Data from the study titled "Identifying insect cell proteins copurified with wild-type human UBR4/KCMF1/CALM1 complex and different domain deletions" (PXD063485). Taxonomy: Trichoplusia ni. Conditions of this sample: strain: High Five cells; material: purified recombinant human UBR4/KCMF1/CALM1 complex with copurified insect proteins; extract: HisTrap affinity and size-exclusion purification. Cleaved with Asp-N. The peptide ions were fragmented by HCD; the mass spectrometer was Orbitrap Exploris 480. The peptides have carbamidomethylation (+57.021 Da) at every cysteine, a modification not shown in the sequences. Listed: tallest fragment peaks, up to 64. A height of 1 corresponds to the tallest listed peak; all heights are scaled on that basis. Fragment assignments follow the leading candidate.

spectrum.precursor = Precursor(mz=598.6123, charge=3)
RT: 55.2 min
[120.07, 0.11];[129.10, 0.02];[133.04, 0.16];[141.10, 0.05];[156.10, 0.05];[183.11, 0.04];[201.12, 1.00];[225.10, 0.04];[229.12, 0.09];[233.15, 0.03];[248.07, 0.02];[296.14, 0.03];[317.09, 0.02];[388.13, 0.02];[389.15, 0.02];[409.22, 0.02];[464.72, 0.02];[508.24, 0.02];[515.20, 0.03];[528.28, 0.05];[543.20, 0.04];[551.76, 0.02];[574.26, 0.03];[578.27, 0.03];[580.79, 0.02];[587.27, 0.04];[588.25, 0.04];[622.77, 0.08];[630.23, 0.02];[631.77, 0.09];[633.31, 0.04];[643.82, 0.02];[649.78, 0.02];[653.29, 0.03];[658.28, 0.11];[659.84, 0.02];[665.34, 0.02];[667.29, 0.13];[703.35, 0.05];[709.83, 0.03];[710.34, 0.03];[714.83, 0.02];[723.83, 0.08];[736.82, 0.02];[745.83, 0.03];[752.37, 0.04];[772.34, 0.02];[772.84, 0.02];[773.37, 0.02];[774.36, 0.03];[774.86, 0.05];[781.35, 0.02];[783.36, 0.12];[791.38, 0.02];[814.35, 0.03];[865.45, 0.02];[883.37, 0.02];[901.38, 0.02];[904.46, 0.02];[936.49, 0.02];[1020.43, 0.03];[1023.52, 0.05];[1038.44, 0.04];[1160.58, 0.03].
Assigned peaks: y1 = 120.07; immonium C(cam) = 133.04; a2 = 201.12; HS internal = 225.10; b2 = 229.12; y2 = 233.15; CS internal = 248.07; SAH internal = 296.14; b3 = 389.15; HSAL internal = 409.22; y5 = 528.28; y11 2+ = 580.79; y6 = 665.34; y14 2+ = 703.35; b14-H2O 2+ = 736.82; b14 2+ = 745.83; y7 = 752.37; b15-H2O 2+ = 772.34; b15-H2O 2+ 13C = 772.84; y15-H2O 2+ = 774.36; y15-H2O 2+ 13C = 774.86; b15 2+ = 781.35; y15 2+ = 783.36; y8 = 865.45; y9 = 936.49; y10 = 1023.52; y11 = 1160.58
Likeliest peptide: DICSSAHSALSHHSALT (near certain, 99%)
PTMs: only the fixed ones; Chemical formula: C73H116N24O27S; Calculated mass: 1792.8162 Da; Error: -0.7 ppm; Intensity explained: 61%; Bond coverage: 12 of 16; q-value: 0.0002; From protein: non-specific serine/threonine protein kinase (LOC113495656, A0A7E5VPP5); Protein positions: 472-488; Measured neutral mass: 1792.815 Da